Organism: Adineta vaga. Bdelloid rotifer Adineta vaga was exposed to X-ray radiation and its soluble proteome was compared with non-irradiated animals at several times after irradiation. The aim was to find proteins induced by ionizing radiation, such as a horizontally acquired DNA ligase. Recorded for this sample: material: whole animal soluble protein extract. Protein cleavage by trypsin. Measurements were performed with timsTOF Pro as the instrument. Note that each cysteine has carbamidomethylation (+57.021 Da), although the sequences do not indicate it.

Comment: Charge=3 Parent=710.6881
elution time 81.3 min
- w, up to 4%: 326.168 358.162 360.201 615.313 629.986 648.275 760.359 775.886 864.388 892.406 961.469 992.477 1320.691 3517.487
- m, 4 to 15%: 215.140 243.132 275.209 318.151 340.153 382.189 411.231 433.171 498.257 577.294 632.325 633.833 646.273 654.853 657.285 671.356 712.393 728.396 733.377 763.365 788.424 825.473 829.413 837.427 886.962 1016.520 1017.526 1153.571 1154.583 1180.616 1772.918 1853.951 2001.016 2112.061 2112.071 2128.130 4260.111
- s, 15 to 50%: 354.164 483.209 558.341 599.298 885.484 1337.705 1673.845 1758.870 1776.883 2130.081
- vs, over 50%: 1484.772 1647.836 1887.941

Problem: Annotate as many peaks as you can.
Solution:
- y2, 275.209
- y4, 558.341
- y6, 788.424
- y7, 885.484
- y8, 1016.520
- y9, 1153.571
- y9++, 577.294
- y10++, 633.833
- y11, 1337.705
- y12, 1484.772
- y13, 1647.836
- y14, 1776.883
- b3, 354.164
- b4, 483.209
- b5, 646.273
- b7, 864.388
- b16++, 992.477
- y11-NH3, 1320.691
- y14-H2O, 1758.870
- y16-H2O, 2001.016
- a3, 326.168
- int EL-CO, 215.140
- int EL, 243.132
- int LHM, 382.189
- y8 isotope, 1017.526

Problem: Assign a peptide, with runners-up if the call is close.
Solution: (-17.03)-QELEYFALHMPTEPWKK, 99%

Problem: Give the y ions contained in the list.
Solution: y2, y4, y6, y7, y8, y9, y10, y11, y12, y13 and y14.

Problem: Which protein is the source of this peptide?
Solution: Uncharacterized protein (EDS130_LOCUS27060, A0A814YSF9, Adineta ricciae), residues 550 to 566; the same sequence is also encoded elsewhere (other genes: 9).

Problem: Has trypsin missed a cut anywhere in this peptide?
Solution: Number missed: 1, directly after K16.

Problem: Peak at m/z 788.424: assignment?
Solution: m/z 788.424 is identified as y6, representing the last 6 residues (TEPWKK), charge 1+.